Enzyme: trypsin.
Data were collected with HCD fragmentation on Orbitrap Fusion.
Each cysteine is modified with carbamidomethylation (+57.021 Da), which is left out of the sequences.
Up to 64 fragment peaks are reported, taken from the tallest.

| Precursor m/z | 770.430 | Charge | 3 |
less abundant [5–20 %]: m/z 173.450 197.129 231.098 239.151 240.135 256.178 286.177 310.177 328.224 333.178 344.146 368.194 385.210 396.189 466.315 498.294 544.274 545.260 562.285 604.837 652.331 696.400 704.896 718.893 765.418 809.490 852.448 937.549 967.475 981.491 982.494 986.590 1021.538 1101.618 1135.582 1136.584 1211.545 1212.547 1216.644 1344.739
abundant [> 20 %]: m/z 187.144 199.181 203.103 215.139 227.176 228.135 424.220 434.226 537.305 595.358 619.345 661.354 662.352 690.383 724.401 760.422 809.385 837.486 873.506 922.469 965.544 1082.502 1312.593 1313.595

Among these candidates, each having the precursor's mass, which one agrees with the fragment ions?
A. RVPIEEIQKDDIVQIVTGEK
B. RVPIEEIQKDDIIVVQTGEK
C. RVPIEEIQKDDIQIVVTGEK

RVPIEEIQKDDIIVVQTGEK, candidate B. b and y ions matched to peaks: 17 for A, 19 for B and 17 for C.

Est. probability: 99%
Ions assigned: 197.129 [int(VP)] | 228.135 [int(VQ)] | 239.151 [b(2)-NH3] | 256.178 [b(2)] | 333.178 [y(3)] | 344.146 [int(DDI)] | 434.226 [y(4)] | 466.315 [b(4)] | 544.274 [y(5)-H2O] | 545.260 [y(5)-NH3] | 562.285 [y(5)] | 595.358 [b(5)] | 604.837 [b(10) 2+] | 661.354 [y(6)] | 662.352 [b(11) 2+] | 718.893 [b(12) 2+] | 724.401 [b(6)] | 760.422 [y(7)] | 809.490 [a(7)] | 837.486 [b(7)] | 873.506 [y(8)] | 937.549 [a(8)] | 965.544 [b(8)] | 986.590 [y(9)] | 1101.618 [y(10)] | 1216.644 [y(11)] | 1344.739 [y(12)]
Looks chimeric with: LITEDDSLDLNYK, charge 2, m/z 769.88; its peaks: 227.176 [b(2)] | 310.177 [y(2)] | 328.224 [b(3)] | 424.220 [y(3)] | 537.305 [y(4)] | 652.331 [y(5)] | 765.418 [y(6)] | 852.448 [y(7)] | 967.475 [y(8)] | 1082.502 [y(9)] | 1211.545 [y(10)] | 1312.593 [y(11)]